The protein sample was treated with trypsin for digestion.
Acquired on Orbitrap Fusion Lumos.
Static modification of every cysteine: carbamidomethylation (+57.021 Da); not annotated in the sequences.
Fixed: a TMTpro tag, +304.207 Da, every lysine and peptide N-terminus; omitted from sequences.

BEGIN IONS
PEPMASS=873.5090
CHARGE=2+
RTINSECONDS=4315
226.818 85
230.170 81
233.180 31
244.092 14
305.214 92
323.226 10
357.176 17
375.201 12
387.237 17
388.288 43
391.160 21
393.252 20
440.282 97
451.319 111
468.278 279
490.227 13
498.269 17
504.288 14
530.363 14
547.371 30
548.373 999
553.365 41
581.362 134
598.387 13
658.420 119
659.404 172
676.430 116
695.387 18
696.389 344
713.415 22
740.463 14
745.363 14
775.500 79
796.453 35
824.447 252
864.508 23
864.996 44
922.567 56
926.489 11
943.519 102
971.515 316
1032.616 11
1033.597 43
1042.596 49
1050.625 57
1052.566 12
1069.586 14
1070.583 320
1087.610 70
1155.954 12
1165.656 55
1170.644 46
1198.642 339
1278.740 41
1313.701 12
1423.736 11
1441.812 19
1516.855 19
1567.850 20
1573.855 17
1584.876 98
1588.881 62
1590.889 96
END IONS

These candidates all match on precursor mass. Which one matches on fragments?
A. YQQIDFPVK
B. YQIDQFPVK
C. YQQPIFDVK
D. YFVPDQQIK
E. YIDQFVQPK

E = YIDQFVQPK. Matched b and y ions: 3 for A, 5 for B, 3 for C, 5 for D and 15 for E.

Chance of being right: 99%
Peak assignments: 451.32 = y1; 548.37 = y2; 676.43 = y3; 775.50 = y4; 922.57 = y5; 1050.63 = y6; 1165.66 = y7; 1278.74 = y8; 468.28 = b1; 581.36 = b2; 696.39 = b3; 824.45 = b4; 971.52 = b5; 1070.58 = b6; 1198.64 = b7; 530.36 = y2-H2O; 658.42 = y3-H2O; 659.40 = y3-NH3; 1033.60 = y6-NH3; 1052.57 = b6-H2O; 440.28 = a1; 553.37 = a2; 796.45 = a4; 943.52 = a5; 1042.60 = a6; 1170.64 = a7; 864.51 = precursor-H2O²⁺; 865.00 = precursor-NH3²⁺; 244.09 = DQ internal; 357.18 = IDQ internal; 375.20 = QFV internal; 391.16 = DQF internal; 490.23 = DQFV internal; 305.21 = tag ion